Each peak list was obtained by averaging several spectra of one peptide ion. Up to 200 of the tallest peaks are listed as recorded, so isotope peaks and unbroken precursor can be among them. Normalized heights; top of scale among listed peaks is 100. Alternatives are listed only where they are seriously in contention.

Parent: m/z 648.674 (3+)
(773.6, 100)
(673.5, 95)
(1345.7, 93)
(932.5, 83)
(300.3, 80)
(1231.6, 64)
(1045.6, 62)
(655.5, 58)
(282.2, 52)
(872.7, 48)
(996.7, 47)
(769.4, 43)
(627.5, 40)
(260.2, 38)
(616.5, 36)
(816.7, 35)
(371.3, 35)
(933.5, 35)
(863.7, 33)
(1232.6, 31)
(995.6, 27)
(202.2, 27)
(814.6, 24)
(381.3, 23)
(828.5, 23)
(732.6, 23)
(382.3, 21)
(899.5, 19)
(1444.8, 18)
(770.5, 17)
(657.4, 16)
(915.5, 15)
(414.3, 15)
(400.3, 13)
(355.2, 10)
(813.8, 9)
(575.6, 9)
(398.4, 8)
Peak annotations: 260.2 is y2 +LK, 655.5 is y5 +HEE, 769.4 is y6 +N, 932.5 is y7 +Y, 1045.6 is y8 +I, 1231.6 is y10 +GE, 616.5 is y10^2, 1345.7 is y11 +N, 673.5 is y11^2, 1444.8 is y12 +V, 773.6 is y13^2 +T, 872.7 is y15^2 +VV, 300.3 is b3 +TVV, 915.5 is y7-17, 282.2 is b3-18, 381.3 is b4-18, 995.6 is b10-17, 371.3 is y3-18 or a4, 899.5 is b9 or b16^2, 933.5 is y7 13C, 1232.6 is y10 13C
Sequences that fit:
1) TVVVTVNGEIYNHEELK (0.99)
Modifications: none
Share of listed intensity explained: 74%
Bonds covered: 11 of 16

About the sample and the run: Source species: Zea mays. Fragmentation method: HCD. Fragment tolerance: 0.5 m/z.